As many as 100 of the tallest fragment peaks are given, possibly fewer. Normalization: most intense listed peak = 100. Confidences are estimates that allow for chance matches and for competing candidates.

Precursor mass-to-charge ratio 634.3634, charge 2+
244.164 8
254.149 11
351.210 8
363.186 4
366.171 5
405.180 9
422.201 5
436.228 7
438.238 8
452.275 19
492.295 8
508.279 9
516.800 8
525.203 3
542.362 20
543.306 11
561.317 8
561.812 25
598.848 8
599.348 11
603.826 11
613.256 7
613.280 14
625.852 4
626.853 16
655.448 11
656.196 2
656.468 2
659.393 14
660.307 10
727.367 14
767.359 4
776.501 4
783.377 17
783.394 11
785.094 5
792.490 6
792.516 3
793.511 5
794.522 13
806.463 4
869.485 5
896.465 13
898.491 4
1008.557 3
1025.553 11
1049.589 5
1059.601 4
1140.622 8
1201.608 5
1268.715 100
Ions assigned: 244.164 (y2), 405.180 (internal FEQ), 436.228 (internal QHIG), 452.275 (y8-NH3²⁺), 516.800 (y9-NH3²⁺), 542.362 (y5), 561.317 (b10²⁺), 598.848 (y10²⁺), 599.348 (y10²⁺ iso1), 613.280 (b5), 625.852 (prec-NH3²⁺), 655.448 (y6), 783.377 (b7), 792.516 (y7), 896.465 (b8)
Top hit: AFEQHIGIKPK
How sure: 0.99
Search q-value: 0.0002; Protein: Transcriptional regulator, AraC family (Fjoh_3739, A5FDG2); Position in protein: 302-312

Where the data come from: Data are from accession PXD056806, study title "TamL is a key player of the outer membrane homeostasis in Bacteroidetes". The sample was sourced from Flavobacterium johnsoniae. Sample details: medium: CYE medium. The protein sample was treated with trypsin for digestion. The instrument was timsTOF Pro.